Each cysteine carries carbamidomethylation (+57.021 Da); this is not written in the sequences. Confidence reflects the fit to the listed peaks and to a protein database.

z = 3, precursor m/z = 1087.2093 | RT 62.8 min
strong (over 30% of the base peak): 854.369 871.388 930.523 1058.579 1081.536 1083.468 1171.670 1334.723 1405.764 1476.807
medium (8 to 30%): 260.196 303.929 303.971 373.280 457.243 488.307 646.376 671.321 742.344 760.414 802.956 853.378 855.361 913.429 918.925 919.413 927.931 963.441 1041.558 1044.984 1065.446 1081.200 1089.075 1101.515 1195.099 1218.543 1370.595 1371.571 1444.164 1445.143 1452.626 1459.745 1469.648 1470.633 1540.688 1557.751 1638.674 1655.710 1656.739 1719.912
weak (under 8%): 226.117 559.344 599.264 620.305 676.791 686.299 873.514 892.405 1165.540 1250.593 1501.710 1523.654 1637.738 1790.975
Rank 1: QREEQAEPDGTEVADKAAYLQGLNSADLLK, very strong, 99%
Formula: C138H223N39O52
Theoretical neutral mass: 3258.6004 Da
Intensity explained: 86%
Cleavages seen: 20 of 29
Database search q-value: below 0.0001
Stretches of unproven order: Q1-A6, P8-D9, G10-E12, L29-K30
Assigned peaks:
- b_7, 871.388
- y_9, 930.523
- y_13, 1405.764
- y_12, 1334.723
- y_11, 1171.670
- prec-17^3+, 1081.536
- y_14, 1476.807
- b_9, 1083.468
- b_7-17, 854.369
- y_10, 1058.579
- b_15, 1655.710
- b_17^2+, 927.931
- y_3, 373.280
- b_12, 1370.595
- y_10-17, 1041.558
- b_13, 1469.648
- prec-18^3+, 1081.200
- y_7, 760.414
- y_15^2+, 802.956
- b_17-17^2+, 919.413
- b_14, 1540.688
- b_18^2+, 963.441
- y_21^2+, 1089.075
- y_4, 488.307
- y_6, 646.376
- b_15-17, 1638.674
- y_2, 260.196
- b_6, 742.344
- b_17-18^2+, 918.925
- b_20^2+, 1101.515
- y_16, 1719.912
- b_13-17, 1452.626
- b_7-18, 853.378
- b_27^2+, 1444.164
- b_9-18, 1065.446
- y_23^2+, 1195.099
- y_29-17^2+, 1557.751
- b_19^2+, 1044.984
- int. PDGTEV, 599.264
- b_21^2+, 1165.540
- y_17, 1790.975
- b_16^2+, 892.405
- y_8, 873.514
- b_23^2+, 1250.593
- b_12-18^2+, 676.791
- y_5, 559.344
- b_14-17, 1523.654

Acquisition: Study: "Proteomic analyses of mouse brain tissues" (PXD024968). Source species: Mus musculus. Digestion enzyme: trypsin. Setup: Q Exactive HF, HCD.